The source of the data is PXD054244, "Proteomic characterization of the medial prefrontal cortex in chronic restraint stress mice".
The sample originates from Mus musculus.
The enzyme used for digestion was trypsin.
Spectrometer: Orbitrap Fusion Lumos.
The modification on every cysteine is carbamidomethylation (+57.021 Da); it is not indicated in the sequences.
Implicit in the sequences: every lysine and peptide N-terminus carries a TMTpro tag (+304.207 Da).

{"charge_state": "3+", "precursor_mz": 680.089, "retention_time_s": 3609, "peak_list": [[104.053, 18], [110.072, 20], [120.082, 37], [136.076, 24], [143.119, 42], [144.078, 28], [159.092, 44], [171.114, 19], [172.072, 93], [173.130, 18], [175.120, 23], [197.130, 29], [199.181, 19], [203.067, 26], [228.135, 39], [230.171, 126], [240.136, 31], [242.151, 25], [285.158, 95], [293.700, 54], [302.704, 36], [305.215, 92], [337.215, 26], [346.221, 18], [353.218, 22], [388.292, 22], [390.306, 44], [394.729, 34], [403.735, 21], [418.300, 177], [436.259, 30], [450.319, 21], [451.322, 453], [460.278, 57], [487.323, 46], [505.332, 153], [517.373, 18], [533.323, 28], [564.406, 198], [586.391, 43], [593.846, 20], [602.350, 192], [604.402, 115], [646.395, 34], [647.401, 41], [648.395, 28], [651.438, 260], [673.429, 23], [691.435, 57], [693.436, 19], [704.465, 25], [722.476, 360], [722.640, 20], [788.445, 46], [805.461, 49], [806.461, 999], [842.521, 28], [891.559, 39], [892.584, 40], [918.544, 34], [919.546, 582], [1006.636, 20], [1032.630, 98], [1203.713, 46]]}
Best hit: ISVSDLINGIASLK
Confidence: 0.99
Molecular formula: C79[13C]14H162N18[15N]4O27; Backbone bonds with an ion: 12 of 13; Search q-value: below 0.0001; Source protein: Leukocyte surface antigen CD47 (Cd47, Q61735); Observed mass: 2037.245 Da
Fragment annotation:
143.119 → GI-CO internal
144.078 → NG-CO internal
171.114 → GI internal
172.072 → NG internal
203.067 → SD internal
228.135 → IN internal
242.151 → GIA internal
285.158 → ING internal
305.215 → cleaved tag
390.306 → a1
418.300 → b1
451.322 → y1
487.323 → b2-H2O
505.332 → b2
564.406 → y2
586.391 → b3-H2O
604.402 → b3
651.438 → y3
673.429 → b4-H2O
691.435 → b4
704.465 → y4-H2O
722.476 → y4
788.445 → b5-H2O
806.461 → b5
892.584 → y6
919.546 → b6
1032.630 → b7